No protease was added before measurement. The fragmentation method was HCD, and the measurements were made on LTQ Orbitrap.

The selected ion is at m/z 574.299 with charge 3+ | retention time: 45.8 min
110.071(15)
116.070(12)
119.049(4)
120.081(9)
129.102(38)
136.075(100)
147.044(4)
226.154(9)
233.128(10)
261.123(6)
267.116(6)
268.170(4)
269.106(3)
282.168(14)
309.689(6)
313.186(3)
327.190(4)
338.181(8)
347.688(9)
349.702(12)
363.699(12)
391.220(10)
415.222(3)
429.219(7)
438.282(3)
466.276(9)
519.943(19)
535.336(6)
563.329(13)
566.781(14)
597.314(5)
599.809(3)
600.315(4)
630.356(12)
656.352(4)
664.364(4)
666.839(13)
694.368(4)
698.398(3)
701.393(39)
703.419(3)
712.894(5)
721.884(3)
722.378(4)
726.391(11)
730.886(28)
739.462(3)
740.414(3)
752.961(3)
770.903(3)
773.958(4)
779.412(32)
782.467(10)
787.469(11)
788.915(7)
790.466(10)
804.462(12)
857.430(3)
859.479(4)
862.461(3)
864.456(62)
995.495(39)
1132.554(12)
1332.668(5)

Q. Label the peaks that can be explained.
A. 630.356 is y5 | 701.393 is y6 +A | 864.456 is y7 +Y | 995.495 is y8 +M | 1132.554 is y9 +H | 566.781 is y9 2+ | 1332.668 is y11 +SL | 666.839 is y11 2+ | 730.886 is y12 2+ +K | 779.412 is y13 2+ +P | 519.943 is y13 3+ | 261.123 is b2 +YP | 726.391 is b6 | 363.699 is b6 2+ | 857.430 is b7 +M | 429.219 is b7 2+ | 721.884 is y12-H2O 2+ | 722.378 is y12-NH3 2+ | 770.903 is y13-NH3 2+ | 233.128 is a2 | 698.398 is a6 | 226.154 is int PK | 269.106 is int HM | 313.186 is int PKS | 338.181 is int SLH | 466.276 is int KSLH | 563.329 is int PKSLH | 694.368 is int PKSLHM | 110.071 is imm H | 136.075 is imm Y

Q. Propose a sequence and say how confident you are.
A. YPKSLHMYANRLLD (secure, 99%)